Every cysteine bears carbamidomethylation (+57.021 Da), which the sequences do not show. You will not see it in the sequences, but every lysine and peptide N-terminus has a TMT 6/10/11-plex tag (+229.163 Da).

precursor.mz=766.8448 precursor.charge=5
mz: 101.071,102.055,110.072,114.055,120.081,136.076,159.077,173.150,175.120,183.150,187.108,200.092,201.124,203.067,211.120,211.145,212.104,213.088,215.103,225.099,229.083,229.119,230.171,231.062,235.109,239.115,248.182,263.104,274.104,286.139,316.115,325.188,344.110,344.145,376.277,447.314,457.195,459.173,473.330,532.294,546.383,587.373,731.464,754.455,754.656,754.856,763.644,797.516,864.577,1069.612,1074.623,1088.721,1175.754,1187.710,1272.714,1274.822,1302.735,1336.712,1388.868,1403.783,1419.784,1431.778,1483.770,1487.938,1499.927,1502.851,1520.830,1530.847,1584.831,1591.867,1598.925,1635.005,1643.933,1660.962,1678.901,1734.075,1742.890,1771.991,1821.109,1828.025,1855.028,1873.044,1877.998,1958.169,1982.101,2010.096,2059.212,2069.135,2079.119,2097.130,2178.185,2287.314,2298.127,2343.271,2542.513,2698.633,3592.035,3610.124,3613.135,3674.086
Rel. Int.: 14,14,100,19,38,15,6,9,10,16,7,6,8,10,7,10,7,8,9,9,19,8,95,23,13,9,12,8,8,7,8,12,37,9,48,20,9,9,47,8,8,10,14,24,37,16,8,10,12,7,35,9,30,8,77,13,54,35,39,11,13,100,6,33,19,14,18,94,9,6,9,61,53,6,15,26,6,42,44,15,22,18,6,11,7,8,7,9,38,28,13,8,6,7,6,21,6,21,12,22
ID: SGVEKDLDEVLQTHSVFVNVSKGQVAK (confident, 99%)
Modifications: only the fixed ones
Theoretical neutral mass: 3829.1761 Da
Matched intensity: 61%
Bond coverage: 20 of 26
Protein: Ribosome maturation protein SBDS (SBDS, Q9Y3A5)
Precursor neutral mass: 3829.188 Da
Residues whose order the peaks leave open: S1-D6, G23-Q24
Peak assignments: Q immonium = 101.071, E immonium = 102.055, H immonium = 110.072, F immonium = 120.081, int SV = 187.108, int VE-CO = 201.124, int TH-CO = 211.120, int HS = 225.099, int VE = 229.119, tag ion = 230.171, int TH = 239.115, int GVE = 286.139, int DLD = 344.145, y1 = 376.277, y2 = 447.314, y3 = 546.383, y5 = 731.464, b6 = 1074.623, y6 = 1088.721, y7 = 1175.754, b7 = 1187.710, y8 = 1274.822, b8 = 1302.735, y9 = 1388.868, a9 = 1403.783, b9 = 1431.778, y10 = 1487.938, a10 = 1502.851, b10 = 1530.847, y11 = 1635.005, b11 = 1643.933, y12 = 1734.075, b12 = 1771.991, y13 = 1821.109, b13-H2O = 1855.028, b13 = 1873.044, y14 = 1958.169, a14 = 1982.101, b14 = 2010.096, y15 = 2059.212, a15 = 2069.135, b15-H2O = 2079.119, b15 = 2097.130, b16-H2O = 2178.185, b17 = 2343.271

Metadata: This one is from Homo sapiens. Sample details: strain: iPSC line with NKX2-1 GFP and SFTPC tdTomato reporters; material: iPSC-derived alveolar epithelial type 2 cells; genotype: doxycycline-inducible KRAS G12D in AAVS1; extract: whole proteome; tmt mix: doxycycline vs vehicle. Digestion of the proteins employed trypsin. Source instrument: Q Exactive HF-X. These are deconvoluted peaks, so an ion of higher charge, the precursor included, can appear at its 1+ m/z.